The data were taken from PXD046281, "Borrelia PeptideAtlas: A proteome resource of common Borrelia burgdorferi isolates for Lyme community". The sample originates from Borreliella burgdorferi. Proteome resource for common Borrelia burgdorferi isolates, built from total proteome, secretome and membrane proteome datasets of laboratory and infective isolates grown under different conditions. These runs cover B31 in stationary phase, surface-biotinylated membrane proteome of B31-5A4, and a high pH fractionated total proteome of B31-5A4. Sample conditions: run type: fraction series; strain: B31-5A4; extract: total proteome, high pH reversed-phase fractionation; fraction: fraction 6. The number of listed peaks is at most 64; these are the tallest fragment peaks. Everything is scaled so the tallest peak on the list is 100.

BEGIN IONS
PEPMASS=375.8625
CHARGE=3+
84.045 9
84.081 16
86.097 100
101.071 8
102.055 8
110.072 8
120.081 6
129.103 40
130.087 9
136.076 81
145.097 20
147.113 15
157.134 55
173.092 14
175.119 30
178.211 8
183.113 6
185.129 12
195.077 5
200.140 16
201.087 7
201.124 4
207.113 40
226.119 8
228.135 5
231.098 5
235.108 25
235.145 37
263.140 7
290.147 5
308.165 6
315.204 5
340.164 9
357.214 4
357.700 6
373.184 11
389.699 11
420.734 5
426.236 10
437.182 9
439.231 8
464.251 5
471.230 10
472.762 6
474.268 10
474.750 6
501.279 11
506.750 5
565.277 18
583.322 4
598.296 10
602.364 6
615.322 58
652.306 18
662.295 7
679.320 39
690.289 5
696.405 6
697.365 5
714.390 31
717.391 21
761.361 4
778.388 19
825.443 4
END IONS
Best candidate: LAYVNKM[+15.9949]DR [0.99]
Modified residues: oxidation on M7
Precursor mass error: +0.7 ppm
Explained intensity: 67%
Bonds covered: 8 of 8
Residues whose order the peaks leave open: none
Peaks accounted for:
Imm-K-NH3: 84.081
Imm-L/I: 86.097
Imm-Y: 136.076
a2+: 157.134
y1+: 175.119
b2+: 185.129
int AY-CO: 207.113
int AY: 235.108
int YV-CO: 235.145
int YV: 263.140
y2+: 290.147
y5-CH4SO++: 308.165
y5++: 340.164
y6-CH4SO++: 357.700
y3-CH4SO+: 373.184
y6++: 389.699
y3+: 437.182
y7-CH4SO++: 439.231
y7++: 471.230
y8-CH4SO++: 474.750
y4-CH4SO+: 501.279
y8++: 506.750
y4+: 565.277
y5-CH4SO+: 615.322
y5-NH3+: 662.295
y5+: 679.320
y6-CH4SO+: 714.390
y6-NH3+: 761.361
y6+: 778.388